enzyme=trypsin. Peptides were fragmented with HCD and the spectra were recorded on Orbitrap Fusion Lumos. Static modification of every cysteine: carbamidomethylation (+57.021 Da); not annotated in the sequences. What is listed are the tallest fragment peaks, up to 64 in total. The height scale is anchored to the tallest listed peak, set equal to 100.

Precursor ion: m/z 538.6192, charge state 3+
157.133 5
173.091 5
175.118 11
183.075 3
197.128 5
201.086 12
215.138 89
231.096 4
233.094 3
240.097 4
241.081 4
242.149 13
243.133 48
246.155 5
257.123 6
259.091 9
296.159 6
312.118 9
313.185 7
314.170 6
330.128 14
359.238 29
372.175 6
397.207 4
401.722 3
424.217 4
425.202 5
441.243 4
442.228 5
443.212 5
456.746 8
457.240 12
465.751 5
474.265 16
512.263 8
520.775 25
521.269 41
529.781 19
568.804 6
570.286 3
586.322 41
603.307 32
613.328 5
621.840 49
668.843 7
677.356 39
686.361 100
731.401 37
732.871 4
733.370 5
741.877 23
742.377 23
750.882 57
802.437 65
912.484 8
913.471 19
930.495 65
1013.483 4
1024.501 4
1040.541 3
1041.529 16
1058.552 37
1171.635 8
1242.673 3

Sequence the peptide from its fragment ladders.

Precursor at m/z 538.6192 and 3+, hence neutral mass 1612.836 Da.

y series, read from the C-terminus, starting from water plus a proton (19.018):
y1 175.118: +156.100 = R
y2 246.155: +71.037 = A
y3 359.238: +113.083 = L/I
y4 474.265: +115.027 = D
y5 603.307: +129.042 = E
y6 731.401: +128.094 = K
y7 802.437: +71.036 = A
y8 930.495: +128.058 = Q
y9 1058.552: +128.057 = Q
y10 1171.635: +113.083 = L/I
y11 1242.673: +71.038 = A
Subtracting the last y ion from MH+: 371.17 = a stretch that the mass alone does not identify

b ions: N-terminus first, starting mass one proton (1.007):
b2 243.133: +242.126 = a gap consistent with E + L/I, or K + N
b3 372.175: +129.042 = E
b4 443.212: +71.037 = A

These steps get as far as <gap 242.126>EALQQAKEDLAR, leaving the gaps open. L = Leu or Ile.

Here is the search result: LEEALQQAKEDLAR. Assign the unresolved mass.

242.126 = LE (calculated 242.127)
Whole peptide: calculated 1612.842 Da, measured 1612.836.

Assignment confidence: firm, 99%
Annotation:
- y12^2, 686.361
- a2, 215.138
- y7, 802.437
- y8, 930.495
- y13^2, 750.882
- y11^2, 621.840
- b2, 243.133
- y9-17^2, 521.269
- y10^2, 586.322
- y12-18^2, 677.356
- y6, 731.401
- y9, 1058.552
- y5, 603.307
- y3, 359.238
- y9-18^2, 520.775
- y13-18^2 iso1, 742.377
- y13-18^2, 741.877
- y9^2, 529.781
- y8-17, 913.471
- y4, 474.265
- y9-17, 1041.529
- internal EEA, 330.128
- internal LQ, 242.149
- internal EA, 201.086
- y4-17, 457.240
- y1, 175.118
- internal EEA-18, 312.118
- internal EE, 259.091
- y8-18, 912.484
- y8-18^2, 456.746
- y10, 1171.635
- internal ALQ, 313.185
- internal EAL-18, 296.159
- b3, 372.175
- internal QQ, 257.123
- internal EAL, 314.170
- b4, 443.212
- y11-17^2, 613.328
- y8^2, 465.751
- y2, 246.155
- b4-18, 425.202
- internal EALQ, 442.228
- internal EA-28, 173.091
- internal EE-18, 241.081
- internal ALQQ, 441.243
- internal EE-28, 231.096
- internal EA-18, 183.075
- y7^2, 401.722
- y11, 1242.673
- y9-18, 1040.541